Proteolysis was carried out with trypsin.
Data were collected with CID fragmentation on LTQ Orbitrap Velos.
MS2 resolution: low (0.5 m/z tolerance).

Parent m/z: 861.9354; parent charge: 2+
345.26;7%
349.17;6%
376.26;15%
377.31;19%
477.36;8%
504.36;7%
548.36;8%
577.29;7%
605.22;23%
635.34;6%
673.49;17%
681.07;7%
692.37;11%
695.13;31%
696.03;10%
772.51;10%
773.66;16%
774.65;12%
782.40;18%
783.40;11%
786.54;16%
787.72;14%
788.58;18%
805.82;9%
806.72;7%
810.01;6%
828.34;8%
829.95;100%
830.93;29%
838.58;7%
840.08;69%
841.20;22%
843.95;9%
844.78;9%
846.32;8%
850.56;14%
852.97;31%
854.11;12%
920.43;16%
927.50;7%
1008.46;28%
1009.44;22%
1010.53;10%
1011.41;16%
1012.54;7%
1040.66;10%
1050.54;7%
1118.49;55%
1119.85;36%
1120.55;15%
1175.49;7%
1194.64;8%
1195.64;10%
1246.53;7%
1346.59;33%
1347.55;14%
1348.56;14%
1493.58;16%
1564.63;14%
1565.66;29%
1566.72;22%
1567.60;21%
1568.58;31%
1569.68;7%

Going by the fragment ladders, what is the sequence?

Precursor: m/z 861.9354; charge: 2+; neutral mass: 1721.856 Da.

The y ladder begins at 19.018 (water plus a proton) and is read from the C-terminus:
y1 376.26: +357.24 = K(+229.16)
y2 477.36: +101.10 = T
y3 548.36: +71.00 = A
y4 635.34: +86.98 = S
y5 692.37: +57.03 = G
y6 920.43: +228.06 = C(+125.05)
y8 1118.49: +198.06 = a gap that could be P + T, or V + V
y9 1346.59: +228.10 = C(+125.05)
Last y ion to whole peptide (MH+): 376.27 = F with the terminal +229.16

In the b series, reading runs from the N-terminus and begins at a proton (1.007):
b1 377.31: +376.30 = F with the terminal +229.16
b2 605.22: +227.91 = C(+125.05)
b? 1175.49: +570.27 = a gap (residues unknown)
b? 1246.53: +71.04 = A
Interval from the last b ion to the full peptide (MH+ less H2O): 458.32 = a gap that could be K(+229.16) + T

Combined: [TMT6plex]-FC[Nethylmaleimide](198.06 Da)C[Nethylmaleimide]GSATK[TMT6plex]. These steps give only the mass of each gap.

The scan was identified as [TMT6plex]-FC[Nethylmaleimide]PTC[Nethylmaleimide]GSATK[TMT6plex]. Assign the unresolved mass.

The gap of 198.06 is PT, calculated 198.100.
Its calculated mass is 1721.852 Da, and the precursor gives 1721.856.

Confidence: 99%
Fragment assignments: a1 = 349.17; y1 = 376.26; b1 = 377.31; y2 = 477.36; y3 = 548.36; a2 = 577.29; b2 = 605.22; y4 = 635.34; y5 = 692.37; prec-18^2 = 852.97; y6 = 920.43; y8 = 1118.49; b7 = 1175.49; b8 = 1246.53; y9 = 1346.59